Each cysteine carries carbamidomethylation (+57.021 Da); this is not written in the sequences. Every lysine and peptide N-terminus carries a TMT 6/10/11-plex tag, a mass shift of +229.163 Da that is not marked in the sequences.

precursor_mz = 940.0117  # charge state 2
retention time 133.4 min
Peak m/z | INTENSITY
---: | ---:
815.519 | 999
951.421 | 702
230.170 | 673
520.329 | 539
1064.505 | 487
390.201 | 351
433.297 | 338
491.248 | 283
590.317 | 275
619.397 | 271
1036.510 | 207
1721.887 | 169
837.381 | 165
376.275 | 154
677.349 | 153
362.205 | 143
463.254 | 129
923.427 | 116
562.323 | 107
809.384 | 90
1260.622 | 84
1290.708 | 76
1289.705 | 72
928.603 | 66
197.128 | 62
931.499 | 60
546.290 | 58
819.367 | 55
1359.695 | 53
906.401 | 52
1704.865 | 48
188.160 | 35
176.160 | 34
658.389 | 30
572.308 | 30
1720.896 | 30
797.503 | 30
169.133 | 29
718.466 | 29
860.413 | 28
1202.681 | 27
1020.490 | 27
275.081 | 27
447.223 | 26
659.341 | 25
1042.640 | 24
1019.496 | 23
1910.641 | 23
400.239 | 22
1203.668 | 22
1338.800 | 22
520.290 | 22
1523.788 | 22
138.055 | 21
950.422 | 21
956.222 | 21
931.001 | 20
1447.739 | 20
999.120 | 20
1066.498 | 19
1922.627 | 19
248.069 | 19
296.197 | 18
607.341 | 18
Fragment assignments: 169.133 [int PV-CO] | 197.128 [int PV] | 230.170 [intact tag] | 248.069 [int SC] | 275.081 [int CN] | 296.197 [int PVV] | 362.205 [a1] | 376.275 [y1] | 390.201 [b1] | 433.297 [y2] | 463.254 [a2] | 491.248 [b2] | 520.329 [y3] | 562.323 [a3] | 572.308 [b3-H2O] | 590.317 [b3] | 619.397 [y4] | 659.341 [b4-H2O] | 677.349 [b4] | 718.466 [y5] | 797.503 [y6-H2O] | 809.384 [a5] | 815.519 [y6] | 819.367 [b5-H2O] | 837.381 [b5] | 923.427 [a6] | 928.603 [y7] | 931.001 [parent-H2O++] | 931.499 [parent-NH3++] | 951.421 [b6] | 1036.510 [a7] | 1042.640 [y8] | 1064.505 [b7] | 1202.681 [y9] | 1260.622 [b9] | 1289.705 [y10] | 1290.708 [y10 M+1] | 1359.695 [b10]
Candidates, best first:
1. CTVSCNIPVVSGK	0.99
Elemental formula: C74[13C]8H141N19[15N]2O24S2 | Calculated monoisotopic mass: 1878.0109 Da | Intensity explained: 89% | Cleavages seen: 12 of 12 | Protein match: Fibrinogen beta chain (FGB, P02675) | Order taken from the database: none

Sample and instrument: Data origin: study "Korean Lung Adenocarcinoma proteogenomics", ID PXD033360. Organism(s): Homo sapiens. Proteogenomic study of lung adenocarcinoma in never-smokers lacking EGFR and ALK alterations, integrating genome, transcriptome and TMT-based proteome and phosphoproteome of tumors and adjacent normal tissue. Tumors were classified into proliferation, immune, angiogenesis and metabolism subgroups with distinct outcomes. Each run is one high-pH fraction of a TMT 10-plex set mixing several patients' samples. Conditions of this sample: material: lung tissue; clinical group: never-smoker lung adenocarcinoma without EGFR or ALK alteration; extract: tryptic peptides, high-pH reversed-phase fraction, global proteome; fraction: 7. Cleavage enzyme: trypsin. Mass spectrometer: Q Exactive. Fragmentation method: HCD.